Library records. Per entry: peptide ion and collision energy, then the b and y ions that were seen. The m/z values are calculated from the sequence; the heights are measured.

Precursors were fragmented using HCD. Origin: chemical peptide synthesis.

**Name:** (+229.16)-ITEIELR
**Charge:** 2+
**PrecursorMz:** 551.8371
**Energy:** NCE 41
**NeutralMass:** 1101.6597
#ProductMz|Abundance|assignment
175.119|70|y(1)
288.203|100|y(2)
343.254|26|b(1)
417.246|3|y(3)
444.302|20|b(2)
530.330|22|y(4)
573.345|84|b(3)
659.372|5|y(5)
686.429|43|b(4)
760.420|23|y(6)
815.471|56|b(5)

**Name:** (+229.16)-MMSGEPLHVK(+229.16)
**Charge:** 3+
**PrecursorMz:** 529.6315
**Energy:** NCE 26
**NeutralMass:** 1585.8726
#ProductMz|Abundance|assignment
306.705|100|y(3)++
361.211|2|b(1)
363.247|3|y(4)++
376.276|64|y(1)
411.774|57|y(5)++
475.344|91|y(2)
492.251|2|b(2)
556.775|63|b(8)++
579.283|3|b(3)
606.309|16|b(9)++
612.403|44|y(3)
613.842|5|y(9)++
636.305|9|b(4)
725.487|7|y(4)
765.347|97|b(5)
822.540|4|y(5)
862.400|8|b(6)
975.484|71|b(7)

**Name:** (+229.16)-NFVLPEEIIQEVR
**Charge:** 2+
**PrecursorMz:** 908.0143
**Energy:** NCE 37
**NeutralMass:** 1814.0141
#ProductMz|Abundance|assignment
175.119|35|y(1)
274.187|47|y(2)
344.213|71|b(1)
403.230|5|y(3)
491.282|91|b(2)
531.289|7|y(4)
556.801|1|y(9)++
590.350|100|b(3)
644.373|6|y(5)
703.434|77|b(4)
757.457|14|y(6)
886.499|12|y(7)
929.529|6|b(6)
1015.542|4|y(8)
1058.572|17|b(7)
1112.595|59|y(9)
1171.656|8|b(8)
1225.679|25|y(10)
1284.740|3|b(9)
1324.747|12|y(11)
1412.799|1|b(10)
1471.816|9|y(12)
1541.841|2|b(11)
1640.910|3|b(12)

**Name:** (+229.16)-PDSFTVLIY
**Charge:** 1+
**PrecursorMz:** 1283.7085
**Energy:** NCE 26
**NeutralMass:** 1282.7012
#ProductMz|Abundance|assignment
442.250|15|b(2)
529.282|4|b(3)
676.350|11|b(4)
777.398|19|b(5)
876.466|55|b(6)
989.551|87|b(7)
1102.635|100|b(8)